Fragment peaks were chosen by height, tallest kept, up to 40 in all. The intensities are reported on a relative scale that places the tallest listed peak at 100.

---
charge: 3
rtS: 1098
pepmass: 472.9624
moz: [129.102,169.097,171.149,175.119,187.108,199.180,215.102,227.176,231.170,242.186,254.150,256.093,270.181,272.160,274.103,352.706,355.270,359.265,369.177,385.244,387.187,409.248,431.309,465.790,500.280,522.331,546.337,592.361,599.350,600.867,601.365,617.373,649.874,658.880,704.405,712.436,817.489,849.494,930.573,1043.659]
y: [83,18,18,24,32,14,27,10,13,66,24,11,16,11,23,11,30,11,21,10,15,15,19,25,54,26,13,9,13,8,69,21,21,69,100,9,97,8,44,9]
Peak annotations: y1 = 175.119; y4 = 500.280; y5 = 599.350; y6 = 712.436; y7 = 849.494; y10-H2O 2+ = 600.867; a2 = 171.149
Rank 1: VVQKLHLVPVER (strong)
Modifications: none; Elemental formula: C65H113N19O16; Calculated mass: 1415.8613 Da; Explained intensity: 12%; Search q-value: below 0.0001
Likely interfering peptide: VDGTLLLSADKKR, charge 3, m/z 472.61; its peaks: b2 = 215.102; y3 = 431.309; y4 = 546.337; y5 = 617.373; y6 = 704.405; y7 = 817.489; y8 = 930.573; y9 = 1043.659

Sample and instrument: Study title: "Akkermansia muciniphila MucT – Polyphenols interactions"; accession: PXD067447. The biological material was derived from Akkermansia muciniphila ATCC BAA-835. Sample details: strain: MucT (ATCC BAA-835); material: cells; medium: basal medium; treatment: vehicle control; time: 12 h. The protease used was trypsin. Note that the data were acquired on Orbitrap Exploris 480 with HCD fragmentation.